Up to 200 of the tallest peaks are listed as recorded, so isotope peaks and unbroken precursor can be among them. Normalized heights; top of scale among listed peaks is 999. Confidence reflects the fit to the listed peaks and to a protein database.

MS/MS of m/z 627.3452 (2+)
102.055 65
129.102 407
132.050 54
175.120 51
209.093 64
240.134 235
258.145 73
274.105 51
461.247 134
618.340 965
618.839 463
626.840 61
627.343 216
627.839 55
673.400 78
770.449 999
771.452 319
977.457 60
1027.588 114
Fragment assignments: y1 = 175.120; y4 = 461.247; y6 = 673.400; y7 = 770.449; y9 = 1027.588; b2-H2O = 209.093; a1 = 102.055; precursor-H2O 2+ = 618.340; precursor 2+ = 627.343; EK-H2O internal = 240.134; EK internal = 258.145; precursor-H2O 2+ 13C = 618.839; y7 13C = 771.452
Peptide candidates:
#1 EPEKPLVTGQR (confident)
Mods: none; Molecular formula: C54H92N16O18; Error: -1.4 ppm; Cleavages seen: 5 of 10; Taxon: Eubacterium maltosivorans; Residues whose order the peaks leave open: E1-P2, E3-K4, L6-V7, T8-Q10

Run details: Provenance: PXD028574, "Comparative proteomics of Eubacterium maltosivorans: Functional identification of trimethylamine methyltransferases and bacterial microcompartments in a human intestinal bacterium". Species: Eubacterium maltosivorans. Conditions of this sample: material: cells; medium: basal medium with 2.5 g/L peptone and 2.5 g/L yeast extract; treatment: betaine; dose: 20 mM; time: late exponential phase. Digestion enzyme: trypsin. Setup: Orbitrap Exploris 480, HCD.